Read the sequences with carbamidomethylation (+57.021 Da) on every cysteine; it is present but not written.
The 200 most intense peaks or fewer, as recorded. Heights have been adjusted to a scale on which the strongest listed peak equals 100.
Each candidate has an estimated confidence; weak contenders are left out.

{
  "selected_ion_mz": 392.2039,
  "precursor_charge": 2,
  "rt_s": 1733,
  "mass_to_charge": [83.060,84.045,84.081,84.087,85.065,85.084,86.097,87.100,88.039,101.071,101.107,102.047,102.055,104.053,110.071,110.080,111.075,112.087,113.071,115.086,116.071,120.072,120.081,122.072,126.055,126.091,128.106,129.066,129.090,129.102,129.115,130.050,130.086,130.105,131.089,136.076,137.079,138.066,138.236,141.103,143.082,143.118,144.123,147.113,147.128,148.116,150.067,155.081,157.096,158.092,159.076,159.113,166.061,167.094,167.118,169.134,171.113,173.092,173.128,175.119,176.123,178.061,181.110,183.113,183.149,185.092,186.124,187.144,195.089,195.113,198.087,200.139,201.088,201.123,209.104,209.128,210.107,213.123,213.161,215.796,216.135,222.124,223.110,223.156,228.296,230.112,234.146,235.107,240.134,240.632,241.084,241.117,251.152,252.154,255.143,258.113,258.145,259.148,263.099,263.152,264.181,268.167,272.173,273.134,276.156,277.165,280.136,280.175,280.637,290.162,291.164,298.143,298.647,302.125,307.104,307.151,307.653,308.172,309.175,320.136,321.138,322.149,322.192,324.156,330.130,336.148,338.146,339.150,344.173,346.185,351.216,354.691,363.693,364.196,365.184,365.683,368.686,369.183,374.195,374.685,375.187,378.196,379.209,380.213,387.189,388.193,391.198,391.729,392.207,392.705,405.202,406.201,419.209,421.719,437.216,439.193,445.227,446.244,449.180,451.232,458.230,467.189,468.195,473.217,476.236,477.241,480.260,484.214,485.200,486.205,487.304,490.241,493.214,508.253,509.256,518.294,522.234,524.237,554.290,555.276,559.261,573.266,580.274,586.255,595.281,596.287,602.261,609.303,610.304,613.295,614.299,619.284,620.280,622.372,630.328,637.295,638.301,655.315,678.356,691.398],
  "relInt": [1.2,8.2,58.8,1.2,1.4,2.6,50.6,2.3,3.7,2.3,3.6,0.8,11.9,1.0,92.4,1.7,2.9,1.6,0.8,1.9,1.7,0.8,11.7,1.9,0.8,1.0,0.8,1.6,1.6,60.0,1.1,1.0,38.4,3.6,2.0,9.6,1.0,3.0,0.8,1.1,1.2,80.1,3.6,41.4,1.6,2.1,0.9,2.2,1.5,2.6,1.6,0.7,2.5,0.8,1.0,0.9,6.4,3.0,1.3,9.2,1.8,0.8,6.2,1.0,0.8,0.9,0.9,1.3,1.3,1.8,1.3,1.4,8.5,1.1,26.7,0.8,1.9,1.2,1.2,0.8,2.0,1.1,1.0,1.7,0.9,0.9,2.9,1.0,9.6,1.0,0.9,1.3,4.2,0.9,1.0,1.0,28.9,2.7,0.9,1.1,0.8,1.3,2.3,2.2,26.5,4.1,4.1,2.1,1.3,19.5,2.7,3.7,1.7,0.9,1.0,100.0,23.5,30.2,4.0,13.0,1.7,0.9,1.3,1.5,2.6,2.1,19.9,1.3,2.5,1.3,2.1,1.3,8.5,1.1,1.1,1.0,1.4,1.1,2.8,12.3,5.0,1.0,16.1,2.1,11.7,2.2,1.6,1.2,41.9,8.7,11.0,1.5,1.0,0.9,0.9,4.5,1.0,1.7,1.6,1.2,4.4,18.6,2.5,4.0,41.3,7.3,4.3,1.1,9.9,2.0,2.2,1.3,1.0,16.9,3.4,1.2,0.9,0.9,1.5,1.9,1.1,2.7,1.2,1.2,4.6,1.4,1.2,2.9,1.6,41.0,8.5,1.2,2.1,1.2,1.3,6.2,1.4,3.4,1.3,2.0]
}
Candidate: LGHAEQ[+0.9840]K
How sure: favoured
Runners-up: GLHAEQ[+0.9840]K [outside chance]
The order of two neighbouring residues is in doubt.
Neutral mass: 782.393 Da
Interpreted peaks for the leading candidate: immonium E-H2O at 84.045 | immonium K-NH3 at 84.081 | immonium K-NH3 M+1 at 85.084 | immonium L/I at 86.097 | immonium L/I M+1 at 87.100 | immonium K at 101.107 | immonium E at 102.055 | immonium H at 110.071 | immonium H M+1 at 111.075 | y1-H2O at 129.102 | y1-NH3 at 130.086 | y1-NH3 M+1 at 131.089 | a2 at 143.118 | a2 M+1 at 144.123 | y1 at 147.113 | y1 M+1 at 148.116 | int GH-CO at 167.094 | b2 at 171.113 | int AE-CO at 173.092 | int HA-CO at 181.110 | int GH at 195.089 | int AE at 201.088 | int HA at 209.104 | int HA M+1 at 210.107 | y2-H2O at 258.145 | y2-H2O M+1 at 259.148 | y2 at 276.156 | a3 at 280.175 | b3-H2O at 290.162 | b3-H2O M+1 at 291.164 | y5-H2O^2 at 298.143 | y5-H2O^2 M+1 at 298.647 | y5^2 at 307.151 | y5^2 M+1 at 307.653 | b3 at 308.172 | b3 M+1 at 309.175 | int HAE-H2O at 320.136 | int HAE-H2O M+1 at 321.138 | int AEQ[+0.9840] at 330.130 | int HAE at 338.146 | int HAE M+1 at 339.150 | a4 at 351.216 | b4 at 379.209 | b4 M+1 at 380.213 | y3-H2O at 387.189 | y3-H2O M+1 at 388.193 | precursor^2 at 392.207 | precursor^2 M+1 at 392.705 | y3 at 405.202 | y3 M+1 at 406.201 | y4-H2O at 458.230 | int HAEQ[+0.9840] at 467.189 | int HAEQ[+0.9840] M+1 at 468.195 | y4 at 476.236 | y4 M+1 at 477.241 | a5 at 480.260 | b5-H2O at 490.241 | b5 at 508.253 | b5 M+1 at 509.256 | y5-H2O at 595.281 | y5-H2O M+1 at 596.287 | a6 at 609.303 | a6 M+1 at 610.304 | y5 at 613.295 | y5 M+1 at 614.299 | b6-H2O at 619.284 | b6 at 637.295 | b6 M+1 at 638.301

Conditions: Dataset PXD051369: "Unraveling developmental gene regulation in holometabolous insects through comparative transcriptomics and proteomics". Organism(s): Bombyx mori. Conditions of this sample: material: whole animal; time: pupa, day 3 post-pupation; stage: pupa. The proteins were cleaved with trypsin. Tandem mass spectra were obtained on Orbitrap Exploris 480 by means of HCD fragmentation.